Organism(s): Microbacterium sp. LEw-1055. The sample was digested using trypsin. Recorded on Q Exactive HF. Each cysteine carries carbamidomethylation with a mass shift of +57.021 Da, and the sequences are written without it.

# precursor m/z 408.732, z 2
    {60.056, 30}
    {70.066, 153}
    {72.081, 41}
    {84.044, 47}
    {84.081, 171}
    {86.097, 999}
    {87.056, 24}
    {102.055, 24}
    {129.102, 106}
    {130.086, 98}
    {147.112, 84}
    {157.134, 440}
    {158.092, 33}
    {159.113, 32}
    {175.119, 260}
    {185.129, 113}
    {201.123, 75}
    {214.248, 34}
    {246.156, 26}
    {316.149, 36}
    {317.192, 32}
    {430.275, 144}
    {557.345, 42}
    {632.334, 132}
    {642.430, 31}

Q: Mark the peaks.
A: y(1)+ +R = 175.119; y(2)+ +A = 246.156; y(3)+ +A = 317.192; y(4)+ +L = 430.275; y(6)+ +SD = 632.334; b(2)+ +AL = 185.129; y(1)-NH3+ = 158.092; a(2)+ = 157.134; int LS = 201.123; int LSD = 316.149; immonium L/I = 86.097

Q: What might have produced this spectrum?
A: ALSDLAAR [0.99]

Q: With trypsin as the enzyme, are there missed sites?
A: No missed sites.

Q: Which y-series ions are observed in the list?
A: y1, y2, y3, y4 and y6.

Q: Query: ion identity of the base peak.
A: The peak at m/z 86.097 belongs to immonium L/I, i.e. the immonium ion of leucine or isoleucine.

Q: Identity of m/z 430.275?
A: The ion at m/z 430.275 is y(4)+, corresponding to the last 4 residues (LAAR), charge 1+.